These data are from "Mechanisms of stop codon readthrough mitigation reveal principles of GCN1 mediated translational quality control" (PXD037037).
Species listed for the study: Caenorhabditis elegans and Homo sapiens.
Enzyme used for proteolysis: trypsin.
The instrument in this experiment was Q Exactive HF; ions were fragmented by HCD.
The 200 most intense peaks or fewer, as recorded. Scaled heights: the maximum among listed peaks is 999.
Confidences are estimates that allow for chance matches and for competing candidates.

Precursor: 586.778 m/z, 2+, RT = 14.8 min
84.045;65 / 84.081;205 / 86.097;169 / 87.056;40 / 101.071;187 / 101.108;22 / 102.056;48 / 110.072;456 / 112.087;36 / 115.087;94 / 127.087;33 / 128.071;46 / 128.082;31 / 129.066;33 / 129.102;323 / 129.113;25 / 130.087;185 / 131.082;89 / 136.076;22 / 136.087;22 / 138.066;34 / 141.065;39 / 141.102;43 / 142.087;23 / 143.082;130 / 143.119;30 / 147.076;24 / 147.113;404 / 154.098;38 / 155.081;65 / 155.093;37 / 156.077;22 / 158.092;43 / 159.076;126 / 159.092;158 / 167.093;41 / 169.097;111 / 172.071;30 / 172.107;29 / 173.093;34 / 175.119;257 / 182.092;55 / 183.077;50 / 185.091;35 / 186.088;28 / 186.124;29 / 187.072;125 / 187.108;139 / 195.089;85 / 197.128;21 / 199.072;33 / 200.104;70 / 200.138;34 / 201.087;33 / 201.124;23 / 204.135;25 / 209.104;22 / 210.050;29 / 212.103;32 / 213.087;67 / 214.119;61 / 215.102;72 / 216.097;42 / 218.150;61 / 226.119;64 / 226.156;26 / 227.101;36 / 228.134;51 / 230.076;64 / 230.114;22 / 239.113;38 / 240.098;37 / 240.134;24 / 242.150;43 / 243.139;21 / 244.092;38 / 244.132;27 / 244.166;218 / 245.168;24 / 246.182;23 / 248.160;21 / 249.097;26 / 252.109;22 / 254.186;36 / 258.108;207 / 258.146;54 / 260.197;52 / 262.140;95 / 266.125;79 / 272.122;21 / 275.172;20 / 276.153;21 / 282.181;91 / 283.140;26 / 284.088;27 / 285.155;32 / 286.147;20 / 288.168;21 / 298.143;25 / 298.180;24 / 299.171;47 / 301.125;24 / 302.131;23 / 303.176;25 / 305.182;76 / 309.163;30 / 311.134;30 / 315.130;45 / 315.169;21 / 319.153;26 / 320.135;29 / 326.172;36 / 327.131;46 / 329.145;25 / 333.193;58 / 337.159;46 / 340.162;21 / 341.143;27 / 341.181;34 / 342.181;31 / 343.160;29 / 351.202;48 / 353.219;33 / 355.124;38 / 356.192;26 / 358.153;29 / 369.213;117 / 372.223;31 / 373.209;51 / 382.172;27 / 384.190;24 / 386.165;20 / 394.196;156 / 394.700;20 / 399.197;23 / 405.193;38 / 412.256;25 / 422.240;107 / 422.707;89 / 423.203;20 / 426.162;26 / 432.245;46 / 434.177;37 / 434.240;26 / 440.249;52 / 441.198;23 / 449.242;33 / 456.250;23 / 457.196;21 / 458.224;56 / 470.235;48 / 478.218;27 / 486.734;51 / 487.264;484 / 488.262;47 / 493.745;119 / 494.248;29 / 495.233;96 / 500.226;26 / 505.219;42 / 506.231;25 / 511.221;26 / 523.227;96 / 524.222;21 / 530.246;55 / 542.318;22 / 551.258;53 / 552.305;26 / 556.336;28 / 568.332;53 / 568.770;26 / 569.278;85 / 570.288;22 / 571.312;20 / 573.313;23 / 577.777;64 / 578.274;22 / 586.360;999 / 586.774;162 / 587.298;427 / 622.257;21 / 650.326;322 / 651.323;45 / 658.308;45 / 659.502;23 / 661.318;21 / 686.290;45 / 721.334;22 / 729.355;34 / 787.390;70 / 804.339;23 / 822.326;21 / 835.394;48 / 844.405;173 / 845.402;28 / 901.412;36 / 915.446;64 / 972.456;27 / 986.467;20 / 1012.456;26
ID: ADAAGHYPSQR (confidence 0.99)
PTMs: none | Monoisotopic mass: 1171.5370 Da | Explained intensity: 32% | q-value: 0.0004 | Source protein: Splicing factor U2AF 35 kDa subunit (uaf-2, Q9U2U0) | Observed mass: 1171.541 Da | Order not shown by the fragments: P8-S9
Assignments:
  175.119 y1
  303.176 y2
  487.264 y4
  650.326 y5
  787.390 y6
  394.196 y6²⁺
  844.405 y7
  422.707 y7²⁺
  915.446 y8
  458.224 y8²⁺
  493.745 y9²⁺
  551.258 y10²⁺
  187.072 b2
  258.108 b3
  329.145 b4
  386.165 b5
  523.227 b6
  686.290 b7
  158.092 y1-NH3
  470.235 y4-NH3
  240.098 b3-H2O
  311.134 b4-H2O
  505.219 b6-H2O
  159.076 a2
  230.114 a3
  495.233 a6
  577.777 p-H2O²⁺
  586.774 p²⁺
  200.104 int(AAG)
  266.125 int(AGH)
  315.130 int(DAAG)
  358.153 int(GHY)
  84.045 Imm-Q-NH3
  101.071 Imm-Q
  110.072 Imm-H
  112.087 Imm-R-NH3
  129.113 Imm-R
  136.076 Imm-Y
  394.700 y6²⁺+i
  494.248 y9²⁺+i
  578.274 p-H2O²⁺+i
  845.402 y7+i